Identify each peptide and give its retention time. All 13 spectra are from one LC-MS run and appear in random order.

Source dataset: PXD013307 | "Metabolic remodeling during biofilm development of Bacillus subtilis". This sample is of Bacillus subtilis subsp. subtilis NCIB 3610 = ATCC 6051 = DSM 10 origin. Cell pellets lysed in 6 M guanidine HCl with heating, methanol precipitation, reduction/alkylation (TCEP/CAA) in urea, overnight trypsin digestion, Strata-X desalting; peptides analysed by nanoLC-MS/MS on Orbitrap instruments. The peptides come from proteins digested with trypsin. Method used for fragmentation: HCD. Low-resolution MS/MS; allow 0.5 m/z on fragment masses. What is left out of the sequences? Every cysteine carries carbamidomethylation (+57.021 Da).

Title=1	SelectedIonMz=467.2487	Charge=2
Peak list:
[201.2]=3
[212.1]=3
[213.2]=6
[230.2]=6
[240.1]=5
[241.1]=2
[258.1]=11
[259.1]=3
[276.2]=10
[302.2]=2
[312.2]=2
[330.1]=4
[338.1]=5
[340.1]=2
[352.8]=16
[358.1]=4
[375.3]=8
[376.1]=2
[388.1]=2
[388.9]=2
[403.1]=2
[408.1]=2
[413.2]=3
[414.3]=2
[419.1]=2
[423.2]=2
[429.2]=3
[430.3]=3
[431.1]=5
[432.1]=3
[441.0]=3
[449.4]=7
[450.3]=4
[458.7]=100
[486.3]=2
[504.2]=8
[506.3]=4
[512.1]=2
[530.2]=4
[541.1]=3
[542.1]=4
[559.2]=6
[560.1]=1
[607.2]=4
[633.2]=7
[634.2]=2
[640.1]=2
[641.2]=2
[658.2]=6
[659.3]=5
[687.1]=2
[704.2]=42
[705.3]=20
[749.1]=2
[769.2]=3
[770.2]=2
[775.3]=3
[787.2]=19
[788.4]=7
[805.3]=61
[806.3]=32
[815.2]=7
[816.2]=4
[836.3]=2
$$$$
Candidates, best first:
* KTAEEVEK (very high)
Peaks accounted for: b2-18 = 212.1, b2 = 230.2, y2-18 = 258.1, y2 = 276.2, y6^2 = 352.8, y3-17 = 358.1, y3 = 375.3, y3+i = 376.1, b4-17 = 413.2, y4-18 = 486.3, y4 = 504.2, b5-18 = 541.1, b5-17 = 542.1, b5 = 559.2, b5+i = 560.1, y5 = 633.2, y5+i = 634.2, b6 = 658.2, y6 = 704.2, y6+i = 705.3, b7-18 = 769.2, b7 = 787.2, y7 = 805.3, y7+i = 806.3
Recorded at 13.8 min

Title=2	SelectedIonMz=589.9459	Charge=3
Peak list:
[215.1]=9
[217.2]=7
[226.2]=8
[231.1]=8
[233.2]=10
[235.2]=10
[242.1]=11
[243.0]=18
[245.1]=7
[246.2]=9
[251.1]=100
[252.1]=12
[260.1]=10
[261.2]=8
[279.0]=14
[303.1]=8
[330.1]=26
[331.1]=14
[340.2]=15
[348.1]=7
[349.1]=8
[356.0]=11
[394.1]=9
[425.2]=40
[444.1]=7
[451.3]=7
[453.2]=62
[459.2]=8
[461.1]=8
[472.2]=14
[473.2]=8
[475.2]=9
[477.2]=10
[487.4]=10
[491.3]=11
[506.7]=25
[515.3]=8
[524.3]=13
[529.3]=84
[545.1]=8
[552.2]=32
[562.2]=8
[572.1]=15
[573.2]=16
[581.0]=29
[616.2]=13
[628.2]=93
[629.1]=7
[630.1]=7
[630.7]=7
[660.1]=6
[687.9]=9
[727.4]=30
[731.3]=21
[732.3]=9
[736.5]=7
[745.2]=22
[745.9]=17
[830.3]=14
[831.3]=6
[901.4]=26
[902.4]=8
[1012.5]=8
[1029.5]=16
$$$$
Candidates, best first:
* DYDDVMQAVDEAIKR (very high)
Peaks accounted for: a2 = 251.1, b2 = 279.0, y2 = 303.1, b3 = 394.1, b7-18^2 = 425.2, y8^2 = 451.3, y9^2 = 515.3, y10^2 = 581.0, y5 = 616.2, y11^2 = 630.1, y12^2 = 687.9, y6 = 731.3, y6+i = 732.3, y13^2 = 745.2, y7 = 830.3, y7+i = 831.3, y8 = 901.4, y8+i = 902.4, y9-17 = 1012.5, y9 = 1029.5
Recorded at 50.1 min

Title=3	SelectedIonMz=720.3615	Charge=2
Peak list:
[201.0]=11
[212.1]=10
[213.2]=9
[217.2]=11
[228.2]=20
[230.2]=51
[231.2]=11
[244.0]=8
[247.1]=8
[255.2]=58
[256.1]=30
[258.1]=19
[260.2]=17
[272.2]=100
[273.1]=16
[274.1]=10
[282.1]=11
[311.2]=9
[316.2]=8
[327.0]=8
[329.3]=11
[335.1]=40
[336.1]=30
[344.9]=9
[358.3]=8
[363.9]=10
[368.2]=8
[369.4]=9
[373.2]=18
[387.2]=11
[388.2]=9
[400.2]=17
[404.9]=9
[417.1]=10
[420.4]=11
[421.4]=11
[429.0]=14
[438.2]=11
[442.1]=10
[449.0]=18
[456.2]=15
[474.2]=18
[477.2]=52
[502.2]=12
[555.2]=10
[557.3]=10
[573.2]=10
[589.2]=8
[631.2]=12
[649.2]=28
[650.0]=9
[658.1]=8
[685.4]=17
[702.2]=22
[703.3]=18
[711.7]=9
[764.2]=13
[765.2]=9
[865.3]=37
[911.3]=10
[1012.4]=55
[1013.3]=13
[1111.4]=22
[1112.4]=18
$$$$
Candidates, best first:
* KVTVFTDGDGGTSR (very high)
Peaks accounted for: b2 = 228.2, y2-18 = 244.0, b3-18 = 311.2, b3 = 329.3, a4 = 400.2, y5 = 477.2, b5-18 = 557.3, y7-18 = 631.2, y7 = 649.2, y7+i = 650.0, y8 = 764.2, y9 = 865.3, y10 = 1012.4, y10+i = 1013.3, y11 = 1111.4, y11+i = 1112.4
Recorded at 23.4 min

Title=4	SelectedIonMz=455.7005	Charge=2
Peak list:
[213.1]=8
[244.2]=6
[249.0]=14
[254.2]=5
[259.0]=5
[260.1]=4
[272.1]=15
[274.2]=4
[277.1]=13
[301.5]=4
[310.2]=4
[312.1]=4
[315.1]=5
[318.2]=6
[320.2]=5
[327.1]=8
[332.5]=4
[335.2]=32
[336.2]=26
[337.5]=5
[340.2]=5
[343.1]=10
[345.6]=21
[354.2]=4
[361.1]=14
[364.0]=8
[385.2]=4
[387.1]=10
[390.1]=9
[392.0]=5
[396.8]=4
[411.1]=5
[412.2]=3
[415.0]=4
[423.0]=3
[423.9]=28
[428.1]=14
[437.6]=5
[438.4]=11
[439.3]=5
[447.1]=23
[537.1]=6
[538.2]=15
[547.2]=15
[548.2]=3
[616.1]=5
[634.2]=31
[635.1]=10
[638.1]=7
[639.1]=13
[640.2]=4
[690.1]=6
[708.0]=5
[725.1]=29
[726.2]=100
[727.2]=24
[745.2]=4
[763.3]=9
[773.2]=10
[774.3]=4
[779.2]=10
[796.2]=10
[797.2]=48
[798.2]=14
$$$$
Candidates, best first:
* M[+15.9949]ESGESVR (high)
Peaks accounted for: a2 = 249.0, b2-18 = 259.0, b2 = 277.1, y3-18 = 343.1, y3 = 361.1, b3 = 364.0, y5 = 547.2, y5+i = 548.2, y6 = 634.2, y6+i = 635.1, y7 = 763.3
Recorded at 14.3 min

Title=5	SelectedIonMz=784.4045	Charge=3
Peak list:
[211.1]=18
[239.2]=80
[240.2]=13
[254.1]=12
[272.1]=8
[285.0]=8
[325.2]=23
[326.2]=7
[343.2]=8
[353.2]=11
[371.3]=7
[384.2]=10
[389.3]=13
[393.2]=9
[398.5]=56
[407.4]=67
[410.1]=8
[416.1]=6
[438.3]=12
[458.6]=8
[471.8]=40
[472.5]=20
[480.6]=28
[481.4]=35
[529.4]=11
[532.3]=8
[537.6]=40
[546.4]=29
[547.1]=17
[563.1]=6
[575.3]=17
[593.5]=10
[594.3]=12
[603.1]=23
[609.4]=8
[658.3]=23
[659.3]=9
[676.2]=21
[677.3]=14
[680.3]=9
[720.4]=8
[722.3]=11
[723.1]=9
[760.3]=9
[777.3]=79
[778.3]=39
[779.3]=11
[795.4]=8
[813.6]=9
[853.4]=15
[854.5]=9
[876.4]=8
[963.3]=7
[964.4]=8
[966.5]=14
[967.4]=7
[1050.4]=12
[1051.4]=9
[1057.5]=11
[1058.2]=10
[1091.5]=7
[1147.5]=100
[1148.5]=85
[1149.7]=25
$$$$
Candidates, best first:
* HTPLNIHFMLPSSVPAASFER (very high)
Peaks accounted for: a2 = 211.1, b2 = 239.2, y7^2 = 389.3, b7^2 = 407.4, b8^2 = 480.6, b9^2 or b5-17 = 546.4, b5 = 563.1, b10^2 = 603.1, y5 = 609.4, b6-18 = 658.3, b6-18+i = 659.3, b6 = 676.2, y6 = 680.3, y7-17 = 760.3, y7 = 777.3, y7+i = 778.3, b7-18 = 795.4, b7 = 813.6, y8 = 876.4, y9 = 963.3, y10 = 1050.4, y10+i = 1051.4, y19^2 = 1057.5, b9 = 1091.5, y11 = 1147.5, y11+i = 1148.5
Recorded at 50.9 min

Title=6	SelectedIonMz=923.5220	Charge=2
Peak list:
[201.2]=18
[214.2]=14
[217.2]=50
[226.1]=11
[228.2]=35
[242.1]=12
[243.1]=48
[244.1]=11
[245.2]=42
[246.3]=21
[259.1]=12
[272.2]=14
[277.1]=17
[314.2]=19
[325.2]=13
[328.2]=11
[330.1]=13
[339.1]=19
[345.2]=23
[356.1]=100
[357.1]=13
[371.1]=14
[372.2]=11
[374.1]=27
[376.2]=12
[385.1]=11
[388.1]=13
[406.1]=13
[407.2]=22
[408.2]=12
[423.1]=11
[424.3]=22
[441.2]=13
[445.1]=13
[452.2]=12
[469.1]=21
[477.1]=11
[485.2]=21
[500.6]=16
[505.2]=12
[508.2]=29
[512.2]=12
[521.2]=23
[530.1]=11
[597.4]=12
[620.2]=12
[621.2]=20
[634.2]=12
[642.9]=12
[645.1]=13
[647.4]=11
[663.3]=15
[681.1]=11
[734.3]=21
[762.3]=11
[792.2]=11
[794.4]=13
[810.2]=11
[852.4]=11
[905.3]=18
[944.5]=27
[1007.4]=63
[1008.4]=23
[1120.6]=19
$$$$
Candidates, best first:
* INQIEQLGTEVLYVVK (very high)
Peaks accounted for: b2 = 228.2, a3 or y3-17 = 328.2, b3-17 = 339.1, y3 = 345.2, b3 = 356.1, b3+i = 357.1, a4 = 441.2, b4-17 = 452.2, b4 = 469.1, y4 = 508.2, y5 = 621.2, y9 = 1007.4, y9+i = 1008.4, y10 = 1120.6
Recorded at 60.2 min

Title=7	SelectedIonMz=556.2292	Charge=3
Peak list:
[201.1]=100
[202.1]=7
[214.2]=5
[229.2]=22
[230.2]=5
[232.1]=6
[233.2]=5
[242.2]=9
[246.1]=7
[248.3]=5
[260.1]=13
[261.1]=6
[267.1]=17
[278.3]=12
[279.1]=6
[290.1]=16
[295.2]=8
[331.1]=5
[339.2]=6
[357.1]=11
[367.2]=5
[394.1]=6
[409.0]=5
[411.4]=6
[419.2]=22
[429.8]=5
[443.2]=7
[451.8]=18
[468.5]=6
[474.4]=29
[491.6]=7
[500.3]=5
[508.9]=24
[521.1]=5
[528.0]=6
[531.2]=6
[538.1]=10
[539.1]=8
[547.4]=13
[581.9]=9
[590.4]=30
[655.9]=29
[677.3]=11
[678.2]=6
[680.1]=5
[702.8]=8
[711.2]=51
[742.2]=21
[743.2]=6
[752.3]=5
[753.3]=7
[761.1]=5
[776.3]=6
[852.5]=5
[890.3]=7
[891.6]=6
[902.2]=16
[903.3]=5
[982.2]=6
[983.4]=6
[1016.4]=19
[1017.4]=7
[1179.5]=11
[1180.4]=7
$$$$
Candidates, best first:
* DLQMYNCWHEDR (very high)
Peaks accounted for: a2 = 201.1, b2 = 229.2, y2 = 290.1, b3-18 = 339.2, b3 = 357.1, y3 = 419.2, y6^2 = 451.8, y7^2 = 508.9, y4-18 = 538.1, b8-18^2 = 547.4, y8^2 = 590.4, y9^2 = 655.9, y10-18^2 or y10-17^2 = 711.2, y5 = 742.2, y5+i = 743.2, y11^2 = 776.3, y6 = 902.2, y6+i = 903.3, y7 = 1016.4, y7+i = 1017.4, y8 = 1179.5, y8+i = 1180.4
Recorded at 33.6 min

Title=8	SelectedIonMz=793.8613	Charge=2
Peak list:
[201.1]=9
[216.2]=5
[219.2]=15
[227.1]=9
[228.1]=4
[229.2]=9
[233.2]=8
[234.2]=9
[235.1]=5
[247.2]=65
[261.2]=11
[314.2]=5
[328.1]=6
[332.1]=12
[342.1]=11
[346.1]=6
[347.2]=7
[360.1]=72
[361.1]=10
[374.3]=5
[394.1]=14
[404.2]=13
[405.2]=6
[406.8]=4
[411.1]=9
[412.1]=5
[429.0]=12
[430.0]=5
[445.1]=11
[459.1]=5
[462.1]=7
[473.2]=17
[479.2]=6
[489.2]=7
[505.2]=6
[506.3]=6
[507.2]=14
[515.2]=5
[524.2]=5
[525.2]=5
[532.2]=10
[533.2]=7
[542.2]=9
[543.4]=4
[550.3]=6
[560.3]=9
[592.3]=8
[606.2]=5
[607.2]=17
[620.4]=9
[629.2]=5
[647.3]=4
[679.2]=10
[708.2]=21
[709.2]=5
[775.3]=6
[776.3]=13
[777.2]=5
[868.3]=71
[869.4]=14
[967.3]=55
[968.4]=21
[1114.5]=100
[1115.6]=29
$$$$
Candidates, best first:
* MDIIFVCTGNTCR (very high)
Peaks accounted for: a2 = 219.2, b2-18 = 229.2, b2 = 247.2, a3 = 332.1, b3-18 = 342.1, b3 = 360.1, b3+i = 361.1, a4 = 445.1, b4 = 473.2, y4-18 = 532.2, y4 = 550.3, a5 = 592.3, y5 = 607.2, b5 = 620.4, y6 = 708.2, y6+i = 709.2, y7 = 868.3, y7+i = 869.4, y8 = 967.3, y8+i = 968.4, y9 = 1114.5, y9+i = 1115.6
Recorded at 46.3 min

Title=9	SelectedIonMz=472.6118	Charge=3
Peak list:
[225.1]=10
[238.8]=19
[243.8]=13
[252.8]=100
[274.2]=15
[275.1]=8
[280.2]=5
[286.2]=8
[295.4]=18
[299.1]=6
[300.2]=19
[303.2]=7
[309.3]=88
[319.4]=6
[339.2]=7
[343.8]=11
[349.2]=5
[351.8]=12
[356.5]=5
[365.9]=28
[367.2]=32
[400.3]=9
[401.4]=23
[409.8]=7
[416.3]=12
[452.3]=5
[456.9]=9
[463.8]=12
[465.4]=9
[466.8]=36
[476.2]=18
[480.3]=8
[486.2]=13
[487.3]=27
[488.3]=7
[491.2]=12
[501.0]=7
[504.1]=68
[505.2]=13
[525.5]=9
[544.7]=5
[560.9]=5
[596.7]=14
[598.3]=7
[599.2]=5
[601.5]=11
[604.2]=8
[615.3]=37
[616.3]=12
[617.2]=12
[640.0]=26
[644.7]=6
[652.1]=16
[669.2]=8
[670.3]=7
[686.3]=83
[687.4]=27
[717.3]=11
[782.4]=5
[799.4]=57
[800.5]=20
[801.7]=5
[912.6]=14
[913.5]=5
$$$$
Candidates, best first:
* HSAAHLLAQAIKR (very high)
Peaks accounted for: b2 = 225.1, b5^2 = 252.8, b6-18^2 = 300.2, y2 = 303.2, b6^2 = 309.3, y6^2 = 343.8, b4-18 = 349.2, b7^2 = 365.9, b4 = 367.2, y7^2 = 400.3, b8^2 = 401.4, y3 = 416.3, y8^2 = 456.9, b9^2 = 465.4, parent-18^3 = 466.8, a5 = 476.2, b5-18 = 486.2, y4 = 487.3, y4+i = 488.3, b5 = 504.1, b5+i = 505.2, y9^2 = 525.5, y10^2 = 560.9, y5-17 = 598.3, y5 = 615.3, y5+i = 616.3, b6 = 617.2, y12^2 = 640.0, y6 = 686.3, y6+i = 687.4, y7-17 = 782.4, y7 = 799.4, y7+i = 800.5, y8 = 912.6, y8+i = 913.5
Recorded at 24.7 min

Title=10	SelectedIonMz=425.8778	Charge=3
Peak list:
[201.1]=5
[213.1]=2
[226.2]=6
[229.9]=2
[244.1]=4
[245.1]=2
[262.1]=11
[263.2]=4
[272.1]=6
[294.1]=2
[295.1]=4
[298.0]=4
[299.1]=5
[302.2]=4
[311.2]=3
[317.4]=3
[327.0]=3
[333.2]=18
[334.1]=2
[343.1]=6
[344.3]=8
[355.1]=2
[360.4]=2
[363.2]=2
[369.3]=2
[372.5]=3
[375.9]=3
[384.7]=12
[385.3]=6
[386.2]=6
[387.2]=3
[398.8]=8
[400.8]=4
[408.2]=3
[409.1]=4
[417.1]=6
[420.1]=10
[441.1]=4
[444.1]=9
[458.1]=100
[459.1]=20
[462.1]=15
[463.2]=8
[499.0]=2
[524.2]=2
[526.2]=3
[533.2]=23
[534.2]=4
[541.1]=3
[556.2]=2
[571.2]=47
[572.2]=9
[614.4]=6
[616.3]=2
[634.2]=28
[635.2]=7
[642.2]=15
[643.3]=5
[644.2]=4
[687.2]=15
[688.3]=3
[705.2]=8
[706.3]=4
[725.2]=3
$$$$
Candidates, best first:
* RDADIATAEADK (very high)
Peaks accounted for: y2 = 262.1, b2 = 272.1, y3 = 333.2, b3 = 343.1, y7-18^2 = 344.3, b8-18^2 = 398.8, parent-18^3 = 420.1, b4-17 = 441.1, y4-18 = 444.1, b4 = 458.1, b4+i = 459.1, y4 = 462.1, y5 = 533.2, y5+i = 534.2, b5 = 571.2, b5+i = 572.2, y6 = 634.2, y6+i = 635.2, b6 = 642.2, b6+i = 643.3, y7 = 705.2, y7+i = 706.3
Recorded at 18.3 min

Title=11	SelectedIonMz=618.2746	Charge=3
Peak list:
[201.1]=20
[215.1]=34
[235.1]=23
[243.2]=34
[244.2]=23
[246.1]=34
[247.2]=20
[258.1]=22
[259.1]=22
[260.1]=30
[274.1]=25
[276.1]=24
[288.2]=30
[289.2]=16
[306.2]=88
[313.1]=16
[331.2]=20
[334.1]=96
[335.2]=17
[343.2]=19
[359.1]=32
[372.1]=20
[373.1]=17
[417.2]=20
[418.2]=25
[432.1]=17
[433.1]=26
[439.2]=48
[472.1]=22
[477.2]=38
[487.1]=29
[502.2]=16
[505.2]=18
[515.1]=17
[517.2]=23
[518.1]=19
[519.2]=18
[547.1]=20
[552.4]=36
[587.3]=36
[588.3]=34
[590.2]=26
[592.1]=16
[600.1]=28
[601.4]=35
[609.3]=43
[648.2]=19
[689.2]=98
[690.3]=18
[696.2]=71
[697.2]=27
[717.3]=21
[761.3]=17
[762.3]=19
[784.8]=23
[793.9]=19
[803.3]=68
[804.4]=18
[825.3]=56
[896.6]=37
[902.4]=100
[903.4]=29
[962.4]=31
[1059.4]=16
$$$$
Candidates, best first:
* LEEDFCYAESGLYTR (very high)
Peaks accounted for: a2 = 215.1, b2 = 243.2, y2-18 = 258.1, y2-17 = 259.1, y2 = 276.1, b3 = 372.1, y3 = 439.2, b4 = 487.1, b8^2 = 515.1, y4 = 552.4, y5 = 609.3, y6 = 696.2, y6+i = 697.2, y7 = 825.3, y8 = 896.6, y9 = 1059.4
Recorded at 41.0 min

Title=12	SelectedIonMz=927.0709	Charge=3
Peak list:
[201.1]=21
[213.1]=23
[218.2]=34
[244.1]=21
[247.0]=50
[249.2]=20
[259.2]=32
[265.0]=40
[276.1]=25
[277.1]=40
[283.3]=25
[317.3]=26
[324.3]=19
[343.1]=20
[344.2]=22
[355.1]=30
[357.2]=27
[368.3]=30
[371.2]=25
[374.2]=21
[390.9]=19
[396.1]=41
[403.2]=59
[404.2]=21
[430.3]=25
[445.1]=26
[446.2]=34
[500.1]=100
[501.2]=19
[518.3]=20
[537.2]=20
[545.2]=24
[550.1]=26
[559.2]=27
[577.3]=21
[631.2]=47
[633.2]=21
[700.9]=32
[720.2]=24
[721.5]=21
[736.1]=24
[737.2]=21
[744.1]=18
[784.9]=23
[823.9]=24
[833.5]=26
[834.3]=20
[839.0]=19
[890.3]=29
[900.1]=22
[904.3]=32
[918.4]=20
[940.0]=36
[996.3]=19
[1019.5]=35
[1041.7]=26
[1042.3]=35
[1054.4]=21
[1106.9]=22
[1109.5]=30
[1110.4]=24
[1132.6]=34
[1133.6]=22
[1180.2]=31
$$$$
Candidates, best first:
* EYQM[+15.9949]EGFAMFEHMIESIEDEVAK (very high)
Peaks accounted for: y2-17 = 201.1, y2 = 218.2, a2 = 265.0, y3 = 317.3, b3-18 = 403.2, y4 = 446.2, b4-18 = 550.1, y12^2 = 700.9, y14^2 = 839.0, y8 = 890.3, y15^2 = 904.3, y16^2 = 940.0, y9 = 1019.5, y18^2 = 1042.3, y19^2 = 1106.9, y10 = 1132.6, y10+i = 1133.6, y20^2 = 1180.2
Recorded at 74.6 min

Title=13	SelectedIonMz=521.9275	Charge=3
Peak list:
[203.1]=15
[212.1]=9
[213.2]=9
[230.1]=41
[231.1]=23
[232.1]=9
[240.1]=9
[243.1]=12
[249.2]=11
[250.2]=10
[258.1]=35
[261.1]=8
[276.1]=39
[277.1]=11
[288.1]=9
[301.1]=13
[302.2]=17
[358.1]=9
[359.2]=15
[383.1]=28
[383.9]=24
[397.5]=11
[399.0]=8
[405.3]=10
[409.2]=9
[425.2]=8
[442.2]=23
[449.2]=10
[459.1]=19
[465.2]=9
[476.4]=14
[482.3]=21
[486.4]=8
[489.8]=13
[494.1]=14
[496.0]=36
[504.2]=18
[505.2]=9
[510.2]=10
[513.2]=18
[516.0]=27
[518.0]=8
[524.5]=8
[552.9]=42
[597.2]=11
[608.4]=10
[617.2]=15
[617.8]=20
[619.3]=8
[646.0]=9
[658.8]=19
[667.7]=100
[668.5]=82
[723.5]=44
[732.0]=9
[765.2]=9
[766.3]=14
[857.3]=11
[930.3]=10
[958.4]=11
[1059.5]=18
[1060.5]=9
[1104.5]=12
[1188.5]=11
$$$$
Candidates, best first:
* TQTEGMLRELEEK (very high)
Peaks accounted for: y3^2 = 203.1, b2-18 = 212.1, b2 = 230.1, y2-18 = 258.1, y2 = 276.1, y3 = 405.3, b4-18 = 442.2, y7^2 or b8^2 = 459.1, y8^2 = 524.5, y9^2 = 552.9, y10^2 = 617.2, y11^2 = 667.7, y12^2 = 732.0, y9 = 1104.5
Recorded at 34.2 min